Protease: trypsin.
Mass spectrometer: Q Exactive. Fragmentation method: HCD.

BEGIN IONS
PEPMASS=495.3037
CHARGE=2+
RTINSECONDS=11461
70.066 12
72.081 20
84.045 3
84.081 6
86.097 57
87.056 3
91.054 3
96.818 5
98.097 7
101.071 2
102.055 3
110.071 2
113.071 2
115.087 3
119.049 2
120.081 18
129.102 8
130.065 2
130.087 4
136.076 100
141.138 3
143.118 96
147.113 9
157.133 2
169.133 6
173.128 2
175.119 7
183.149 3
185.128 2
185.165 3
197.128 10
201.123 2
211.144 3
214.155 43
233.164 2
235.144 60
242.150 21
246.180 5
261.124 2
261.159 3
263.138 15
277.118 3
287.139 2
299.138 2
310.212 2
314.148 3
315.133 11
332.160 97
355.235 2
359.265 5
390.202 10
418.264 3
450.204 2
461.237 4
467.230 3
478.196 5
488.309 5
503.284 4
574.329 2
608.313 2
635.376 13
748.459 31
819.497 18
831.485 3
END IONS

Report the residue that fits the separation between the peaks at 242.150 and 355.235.
The difference is 113.085, which corresponds to leucine or isoleucine (L/I), residue mass 113.084.

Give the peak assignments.
143.118 -> a1, 86.097 -> imm. L/I, 214.155 -> a2, 748.459 -> y6, 242.150 -> b2, 72.081 -> imm. V, 819.497 -> y7, 120.081 -> imm. F, 635.376 -> y5, 390.202 -> int LFE, 147.113 -> y1, 129.102 -> y1-H2O, 84.081 -> imm. K-NH3, 246.180 -> y2, 359.265 -> y3, 488.309 -> y4, 503.284 -> int LFEL, 130.087 -> y1-NH3, 461.237 -> int ALFE, 102.055 -> imm. E, 277.118 -> int FE, 84.045 -> imm. E-H2O, 261.159 -> int LF, 185.128 -> int AL, 355.235 -> b3, 157.133 -> int AL-CO, 233.164 -> int LF-CO

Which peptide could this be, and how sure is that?
[Carbamidomethyl]-LALFELVK [85%]

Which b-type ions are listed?
b2 and b3.